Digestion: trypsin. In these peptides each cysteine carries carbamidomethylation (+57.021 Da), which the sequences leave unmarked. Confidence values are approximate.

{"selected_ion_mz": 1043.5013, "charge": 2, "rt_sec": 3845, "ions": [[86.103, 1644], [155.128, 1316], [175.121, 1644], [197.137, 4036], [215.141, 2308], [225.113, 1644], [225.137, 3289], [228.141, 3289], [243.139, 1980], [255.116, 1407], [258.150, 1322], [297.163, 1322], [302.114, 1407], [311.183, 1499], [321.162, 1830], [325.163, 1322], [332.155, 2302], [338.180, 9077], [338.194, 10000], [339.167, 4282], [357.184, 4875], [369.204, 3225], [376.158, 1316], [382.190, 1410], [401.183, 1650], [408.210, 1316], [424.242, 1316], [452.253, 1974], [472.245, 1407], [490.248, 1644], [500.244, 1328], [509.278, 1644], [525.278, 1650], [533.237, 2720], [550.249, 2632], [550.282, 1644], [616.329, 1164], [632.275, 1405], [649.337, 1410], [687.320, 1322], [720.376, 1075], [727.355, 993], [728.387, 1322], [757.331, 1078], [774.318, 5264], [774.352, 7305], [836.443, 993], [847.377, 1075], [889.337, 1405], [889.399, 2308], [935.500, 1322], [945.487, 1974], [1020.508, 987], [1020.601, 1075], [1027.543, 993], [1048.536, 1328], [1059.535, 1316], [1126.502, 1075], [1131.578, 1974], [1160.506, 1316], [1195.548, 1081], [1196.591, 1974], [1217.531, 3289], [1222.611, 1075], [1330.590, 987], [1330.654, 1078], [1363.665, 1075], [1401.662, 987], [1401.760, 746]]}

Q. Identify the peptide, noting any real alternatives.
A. ELNLGGTAIGTGIN(+0.98)SHPDYR
Probability correct: 0.99

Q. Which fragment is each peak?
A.
* 175.121 = y1
* 215.141 = a2
* 243.139 = b2
* 321.162 = y2-NH3
* 338.180 = y2
* 339.167 = b3-H2O
* 357.184 = b3
* 452.253 = b4-H2O
* 509.278 = b5-H2O
* 533.237 = y4-NH3
* 550.249 = y4
* 687.320 = y5
* 757.331 = y6-NH3
* 774.352 = y6
* 889.399 = y7
* 1027.543 = b11
* 1160.506 = y10
* 1217.531 = y11
* 1330.654 = y12
* 1401.662 = y13

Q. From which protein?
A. Aspartate ammonia-lyase (aspA, P56149, Helicobacter pylori), residues 222 to 241.

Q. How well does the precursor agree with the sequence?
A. Using the theoretical m/z of 1043.5136, one obtains an error of -11.8 ppm.

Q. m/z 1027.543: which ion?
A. m/z 1027.543 represents b11, namely the first 11 residues (ELNLGGTAIGT), charge 1+.

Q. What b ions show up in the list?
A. b2, b3 and b11.